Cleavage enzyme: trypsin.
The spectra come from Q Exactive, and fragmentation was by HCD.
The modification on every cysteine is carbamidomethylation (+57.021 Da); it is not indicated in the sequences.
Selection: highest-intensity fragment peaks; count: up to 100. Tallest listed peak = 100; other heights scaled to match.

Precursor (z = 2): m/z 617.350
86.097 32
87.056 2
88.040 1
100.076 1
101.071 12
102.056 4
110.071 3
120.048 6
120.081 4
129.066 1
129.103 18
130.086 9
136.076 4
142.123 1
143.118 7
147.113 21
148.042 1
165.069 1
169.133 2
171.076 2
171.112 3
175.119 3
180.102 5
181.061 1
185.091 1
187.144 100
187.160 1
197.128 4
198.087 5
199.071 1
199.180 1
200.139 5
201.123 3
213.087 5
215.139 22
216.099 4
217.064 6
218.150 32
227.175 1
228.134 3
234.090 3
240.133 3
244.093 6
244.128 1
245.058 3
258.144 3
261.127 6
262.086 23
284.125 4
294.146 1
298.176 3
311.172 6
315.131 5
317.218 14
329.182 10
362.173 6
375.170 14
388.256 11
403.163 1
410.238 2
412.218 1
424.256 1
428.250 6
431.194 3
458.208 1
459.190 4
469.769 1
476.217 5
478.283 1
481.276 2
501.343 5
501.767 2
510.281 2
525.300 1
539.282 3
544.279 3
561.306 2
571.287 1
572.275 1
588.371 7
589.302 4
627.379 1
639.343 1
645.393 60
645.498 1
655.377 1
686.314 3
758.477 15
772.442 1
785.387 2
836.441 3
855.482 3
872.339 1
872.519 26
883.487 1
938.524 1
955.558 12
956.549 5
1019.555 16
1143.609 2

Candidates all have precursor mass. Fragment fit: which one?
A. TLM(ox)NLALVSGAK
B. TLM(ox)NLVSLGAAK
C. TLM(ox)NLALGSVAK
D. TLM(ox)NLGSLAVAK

Answer: D (TLM(ox)NLGSLAVAK).

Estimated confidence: firm, 99%
Peak annotations:
  86.097 immonium L/I
  87.056 immonium N
  129.103 y1-H2O
  130.086 y1-NH3
  143.118 internal LG-CO
  147.113 y1
  171.112 internal LG
  187.144 a2
  197.128 b2-H2O
  200.139 y2-H2O
  201.123 y2-NH3
  215.139 b2
  218.150 y2
  228.134 internal NL
  234.090 internal M(ox)N-CO
  240.133 internal LGS-H2O
  258.144 internal LGS
  261.127 internal LM(ox)
  262.086 internal M(ox)N
  298.176 b3-CH4SO
  317.218 y3
  329.182 internal GSLA
  362.173 b3
  375.170 internal LM(ox)N
  388.256 y4
  412.218 b4-CH4SO
  428.250 y9-NH3++
  458.208 b4-H2O
  459.190 b4-NH3
  476.217 b4
  478.283 y10-CH4SO++
  501.343 y5
  501.767 y10-NH3++
  510.281 y10++
  525.300 b5-CH4SO
  561.306 a5
  571.287 b5-H2O
  572.275 b5-NH3
  588.371 y6
  589.302 b5
  627.379 y7-H2O
  645.393 y7
  758.477 y8
  872.519 y9
  955.558 y10-CH4SO
  1019.555 y10